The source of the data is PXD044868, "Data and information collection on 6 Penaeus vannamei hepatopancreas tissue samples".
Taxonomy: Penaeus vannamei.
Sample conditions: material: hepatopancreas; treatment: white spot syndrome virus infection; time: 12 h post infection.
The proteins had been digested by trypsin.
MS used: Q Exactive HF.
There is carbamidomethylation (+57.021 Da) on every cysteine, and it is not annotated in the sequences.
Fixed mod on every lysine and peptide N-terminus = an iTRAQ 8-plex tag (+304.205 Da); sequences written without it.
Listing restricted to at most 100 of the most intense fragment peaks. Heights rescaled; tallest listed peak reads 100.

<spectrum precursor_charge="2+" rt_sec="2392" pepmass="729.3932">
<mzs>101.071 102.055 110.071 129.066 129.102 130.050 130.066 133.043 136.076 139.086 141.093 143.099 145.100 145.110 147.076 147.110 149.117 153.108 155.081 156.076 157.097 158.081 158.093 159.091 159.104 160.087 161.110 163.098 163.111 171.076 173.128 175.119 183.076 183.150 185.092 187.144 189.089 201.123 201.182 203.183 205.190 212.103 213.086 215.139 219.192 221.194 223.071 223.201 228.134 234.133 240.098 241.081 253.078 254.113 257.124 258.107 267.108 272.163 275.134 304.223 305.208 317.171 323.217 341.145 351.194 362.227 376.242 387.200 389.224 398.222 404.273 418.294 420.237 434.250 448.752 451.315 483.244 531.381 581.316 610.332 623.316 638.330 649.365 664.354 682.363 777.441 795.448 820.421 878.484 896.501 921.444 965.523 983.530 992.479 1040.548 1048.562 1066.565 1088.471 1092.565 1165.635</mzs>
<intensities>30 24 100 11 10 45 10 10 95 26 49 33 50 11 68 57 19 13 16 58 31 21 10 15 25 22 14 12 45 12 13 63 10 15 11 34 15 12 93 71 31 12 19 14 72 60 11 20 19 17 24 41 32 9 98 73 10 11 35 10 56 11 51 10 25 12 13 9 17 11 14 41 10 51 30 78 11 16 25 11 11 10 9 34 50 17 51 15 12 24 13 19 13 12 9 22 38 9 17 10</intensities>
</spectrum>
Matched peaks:
147.076,y1 +Q
275.134,y2 +Q
434.250,b1 +E
581.316,b2 +F
682.363,b3 +T
795.448,b4 +I
896.501,b5 +T
983.530,b6 +S
129.066,y1-H2O
130.050,y1-NH3
257.124,y2-H2O
258.107,y2-NH3
664.354,b3-H2O
777.441,b4-H2O
878.484,b5-H2O
965.523,b6-H2O
1066.565,b7-H2O
1165.635,b8-H2O
101.071,immonium Q
102.055,immonium E
305.208,whole tag
Matches:
#1 EFTITSTVQQ | firm, 99%
Mods: only the fixed ones
Calculated monoisotopic mass: 1456.7716 Da
Precursor mass error: +0.1 ppm
Matched intensity: 28%
Cleavages seen: 8 of 9
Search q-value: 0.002
From protein: Vitelline membrane outer layer protein I-like protein (C7M84_002579, A0A3R7P8T0)
Observed mass: 1456.772 Da
Termini: one end was not made by the enzyme